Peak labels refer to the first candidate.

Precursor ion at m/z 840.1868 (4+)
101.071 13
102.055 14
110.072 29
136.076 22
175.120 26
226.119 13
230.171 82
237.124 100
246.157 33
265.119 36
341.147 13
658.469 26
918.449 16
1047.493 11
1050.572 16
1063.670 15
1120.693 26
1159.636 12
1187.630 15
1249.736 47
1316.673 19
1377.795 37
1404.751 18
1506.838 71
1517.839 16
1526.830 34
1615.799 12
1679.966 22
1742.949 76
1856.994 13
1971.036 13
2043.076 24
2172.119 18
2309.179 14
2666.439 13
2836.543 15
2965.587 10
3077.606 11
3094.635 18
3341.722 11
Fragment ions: 175.120 (y1 +R); 246.157 (y2 +A); 918.449 (y8); 1047.493 (y9 +E); 1404.751 (y10 +K[+229.1629]); 1517.839 (y11 +L); 1742.949 (y13 +PQ); 1856.994 (y14 +N); 1971.036 (y15 +N); 265.119 (b2 +TY); 1050.572 (b7); 1187.630 (b8 +H); 1316.673 (b9 +E); 1615.799 (b12 +ANN); 237.124 (a2); 1159.636 (a8); 226.119 (internal PQ); 101.071 (imm Q); 102.055 (imm E); 110.072 (imm H); 136.076 (imm Y); 230.171 (cleaved tag)
Best candidate: TYEEGLK[+229.1629]HEANNPQLK[+229.1629]EGLQNMEAR
How sure: 99%
Competing matches: none found
Theoretical neutral mass: 3356.7189 Da; Error: -0.2 ppm; Intensity explained: 59%; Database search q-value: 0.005; Measured neutral mass: 3356.718 Da; Residues whose order the peaks leave open: T1-Y2, E3-K7, P13-Q14, G18-E23

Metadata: Taxon: Homo sapiens. The sample: strain: iPSC line with NKX2-1 GFP and SFTPC tdTomato reporters; material: iPSC-derived alveolar epithelial type 2 cells; genotype: doxycycline-inducible KRAS G12D in AAVS1; extract: whole proteome; tmt mix: doxycycline vs vehicle. Enzymatic digestion was performed using trypsin. Instrument | Q Exactive HF-X. The software merged each recognised isotope cluster into one peak at charge 1.